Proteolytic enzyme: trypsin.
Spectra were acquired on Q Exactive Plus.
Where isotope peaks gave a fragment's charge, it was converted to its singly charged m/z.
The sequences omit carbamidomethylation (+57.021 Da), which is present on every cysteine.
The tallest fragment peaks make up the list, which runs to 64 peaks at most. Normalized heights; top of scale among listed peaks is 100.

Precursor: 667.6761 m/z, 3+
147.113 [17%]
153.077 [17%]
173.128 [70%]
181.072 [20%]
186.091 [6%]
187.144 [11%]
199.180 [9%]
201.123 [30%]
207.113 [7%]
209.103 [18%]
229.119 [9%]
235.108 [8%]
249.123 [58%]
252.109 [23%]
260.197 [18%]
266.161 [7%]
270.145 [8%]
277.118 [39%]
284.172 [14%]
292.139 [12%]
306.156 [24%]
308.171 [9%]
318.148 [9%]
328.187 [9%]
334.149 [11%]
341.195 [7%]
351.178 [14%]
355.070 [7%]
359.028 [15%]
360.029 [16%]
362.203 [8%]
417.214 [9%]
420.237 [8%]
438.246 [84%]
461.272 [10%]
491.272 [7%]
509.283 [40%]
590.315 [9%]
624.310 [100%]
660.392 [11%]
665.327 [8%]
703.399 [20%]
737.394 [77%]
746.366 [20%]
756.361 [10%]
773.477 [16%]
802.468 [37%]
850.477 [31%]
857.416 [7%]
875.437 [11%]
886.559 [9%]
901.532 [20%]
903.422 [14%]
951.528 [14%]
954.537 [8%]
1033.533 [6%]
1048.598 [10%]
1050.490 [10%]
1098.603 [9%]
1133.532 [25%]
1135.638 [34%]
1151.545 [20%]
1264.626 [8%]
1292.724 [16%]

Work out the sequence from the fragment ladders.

The 3+ precursor ion, m/z 667.6761, has neutral mass 2000.006 Da.

Reading the y ions from the C-terminus, with water plus a proton (19.018) as the start:
y1 147.113: +128.095 = K
y2 284.172: +137.059 = H
y3 341.195: +57.023 = G
y4 438.246: +97.051 = P
y5 509.283: +71.037 = A
y6 624.310: +115.027 = D
y7 737.394: +113.084 = L/I
y8 850.477: +113.083 = L/I
y9 951.528: +101.051 = T
y10 1098.603: +147.075 = F
Subtracting the last y ion from MH+: 902.41 = residues not identified by this step

Series: b; read from: N-terminus; start: a proton (1.007):
b2 277.118: +276.111 = a gap that fits E + F (order open)
b 756.361: +479.243 = residues not identified by this step
b 903.422: +147.061 = F
b 1050.490: +147.068 = F
b 1151.545: +101.055 = T
b 1264.626: +113.081 = L/I

That gives {276.111}{479.243}FFTLLDAPGHK; these steps do not settle the rest. L is written for L/I.

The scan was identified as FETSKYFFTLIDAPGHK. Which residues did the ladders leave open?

FE weighs 276.111, for the gap of 276.111.
TSKY weighs 479.238, for the gap of 479.243.
Its calculated mass is 2000.004 Da, and the precursor gives 2000.006.

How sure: very high
Fragment ions: 147.113 = y1+, 201.123 = internal ID-CO, 229.119 = internal ID, 249.123 = a2+, 266.161 = y2-H2O+, 277.118 = b2+, 284.172 = y2+, 292.139 = internal PGH, 341.195 = y3+, 420.237 = y4-H2O+, 438.246 = y4+, 509.283 = y5+, 624.310 = y6+, 737.394 = y7+, 756.361 = b6+, 850.477 = y8+, 903.422 = b7+, 951.528 = y9+, 1050.490 = b8+, 1098.603 = y10+, 1133.532 = b9-H2O+, 1151.545 = b9+, 1264.626 = b10+